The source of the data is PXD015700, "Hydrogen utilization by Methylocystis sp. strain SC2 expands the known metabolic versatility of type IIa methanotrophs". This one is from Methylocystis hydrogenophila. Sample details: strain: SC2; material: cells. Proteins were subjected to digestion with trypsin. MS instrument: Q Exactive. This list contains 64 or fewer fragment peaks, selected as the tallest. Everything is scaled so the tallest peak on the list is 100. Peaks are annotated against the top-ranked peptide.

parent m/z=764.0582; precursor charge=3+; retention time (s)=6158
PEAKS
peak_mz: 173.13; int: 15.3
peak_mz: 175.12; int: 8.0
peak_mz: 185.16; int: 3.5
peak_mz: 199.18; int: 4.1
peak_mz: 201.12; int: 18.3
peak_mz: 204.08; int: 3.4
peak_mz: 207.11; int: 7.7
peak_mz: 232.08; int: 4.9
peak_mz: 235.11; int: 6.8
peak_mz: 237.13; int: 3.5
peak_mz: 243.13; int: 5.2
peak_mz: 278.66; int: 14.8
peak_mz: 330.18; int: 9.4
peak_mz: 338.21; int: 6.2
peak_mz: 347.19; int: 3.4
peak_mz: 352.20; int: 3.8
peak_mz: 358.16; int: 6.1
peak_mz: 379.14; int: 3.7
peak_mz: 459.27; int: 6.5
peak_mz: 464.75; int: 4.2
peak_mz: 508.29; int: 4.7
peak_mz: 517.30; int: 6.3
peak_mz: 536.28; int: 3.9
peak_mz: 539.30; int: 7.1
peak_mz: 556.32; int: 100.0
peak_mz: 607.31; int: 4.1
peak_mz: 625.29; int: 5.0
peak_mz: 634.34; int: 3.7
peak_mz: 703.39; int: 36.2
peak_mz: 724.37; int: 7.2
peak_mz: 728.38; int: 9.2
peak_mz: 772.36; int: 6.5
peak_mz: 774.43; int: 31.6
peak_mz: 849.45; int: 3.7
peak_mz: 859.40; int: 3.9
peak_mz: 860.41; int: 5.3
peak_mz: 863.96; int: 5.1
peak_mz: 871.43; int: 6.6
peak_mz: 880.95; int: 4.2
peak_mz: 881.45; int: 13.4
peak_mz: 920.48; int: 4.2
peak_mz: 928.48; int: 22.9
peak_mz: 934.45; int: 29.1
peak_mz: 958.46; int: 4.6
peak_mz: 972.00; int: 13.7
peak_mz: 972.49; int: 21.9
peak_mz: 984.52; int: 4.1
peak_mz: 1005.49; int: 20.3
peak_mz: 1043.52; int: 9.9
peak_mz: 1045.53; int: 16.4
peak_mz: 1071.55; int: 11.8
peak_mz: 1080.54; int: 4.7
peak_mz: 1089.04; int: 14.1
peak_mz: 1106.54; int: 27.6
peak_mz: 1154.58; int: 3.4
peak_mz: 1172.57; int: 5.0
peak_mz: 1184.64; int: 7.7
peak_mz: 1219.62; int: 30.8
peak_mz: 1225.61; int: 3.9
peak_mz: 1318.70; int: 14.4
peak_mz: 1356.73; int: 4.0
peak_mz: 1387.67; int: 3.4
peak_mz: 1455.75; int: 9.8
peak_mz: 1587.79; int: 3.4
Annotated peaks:
y1 +R 175.12
y4 +GNI 459.27
y5 +P 556.32
y5^2+ 278.66
y6 +F 703.39
y6^2+ 352.20
y7 +A 774.43
y8 +C[+57.0215] 934.45
y9 +A 1005.49
y10 +T 1106.54
y11 +L 1219.62
y12 +V 1318.70
y13 +H 1455.75
y13^2+ 728.38
y16^2+ +SAL 863.96
y17^2+ +E 928.48
y18^2+ +S 972.00
y19^2+ +F 1045.53
y20^2+ +S 1089.04
b2 +LS 201.12
b10 1071.55
b10^2+ 536.28
b11 +L 1184.64
b13 +TA 1356.73
b15 +C[+57.0215]A 1587.79
y5-NH3 539.30
y20-NH3^2+ 1080.54
b3-H2O 330.18
b12-H2O^2+ 634.34
a2 173.13
internal-AC[+57.0215]-CO 204.08
internal-SF-CO 207.11
internal-AC[+57.0215] 232.08
internal-SF 235.11
internal-HV 237.13
internal-C[+57.0215]AF 379.14
y18^2+ 13C 972.49
Rank 1: LSFSESALHVLTAC[+57.0215]AFPGNIR
Confidence in the match: high, 99%
Calculated monoisotopic mass: 2289.1576 Da
Mass error: -2.1 ppm
Intensity explained: 80%
Backbone bonds with an ion: 16 of 20
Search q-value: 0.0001
Precursor neutral mass: 2289.153 Da